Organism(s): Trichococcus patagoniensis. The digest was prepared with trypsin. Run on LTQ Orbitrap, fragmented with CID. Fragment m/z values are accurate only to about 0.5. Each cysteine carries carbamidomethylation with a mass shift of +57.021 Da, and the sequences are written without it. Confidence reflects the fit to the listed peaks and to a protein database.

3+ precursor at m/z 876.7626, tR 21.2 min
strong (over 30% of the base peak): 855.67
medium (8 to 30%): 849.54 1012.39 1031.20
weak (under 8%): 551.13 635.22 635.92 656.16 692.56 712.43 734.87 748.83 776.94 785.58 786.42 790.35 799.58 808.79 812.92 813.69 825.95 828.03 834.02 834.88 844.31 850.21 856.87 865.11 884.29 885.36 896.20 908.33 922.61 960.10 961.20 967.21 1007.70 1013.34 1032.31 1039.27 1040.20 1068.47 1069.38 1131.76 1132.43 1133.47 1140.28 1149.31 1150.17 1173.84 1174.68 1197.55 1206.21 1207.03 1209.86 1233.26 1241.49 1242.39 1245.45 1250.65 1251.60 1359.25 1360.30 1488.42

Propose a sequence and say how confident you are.
ALGREEEVQKENLTAM[+15.9949]M[+15.9949]DGYIAK 99%

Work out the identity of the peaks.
{"551.13": "y5", "635.22": "b11^2+", "748.83": "b13^2+", "834.88": "b15^2+", "884.29": "b8", "885.36": "b8 M+1", "1012.39": "b9", "1031.20": "y9", "1032.31": "y9 M+1", "1039.27": "b18^2+", "1132.43": "y10", "1133.47": "y10 M+1", "1149.31": "b20^2+", "1245.45": "y11"}

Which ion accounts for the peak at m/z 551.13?
The m/z 551.13 peak is y5, meaning the last 5 residues (GYIAK), charge 1+.

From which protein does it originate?
Formate acetyltransferase (C8U37_10827, A0A2T5IKY9), residues 661 to 683.

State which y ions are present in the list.
y5, y9, y10 and y11.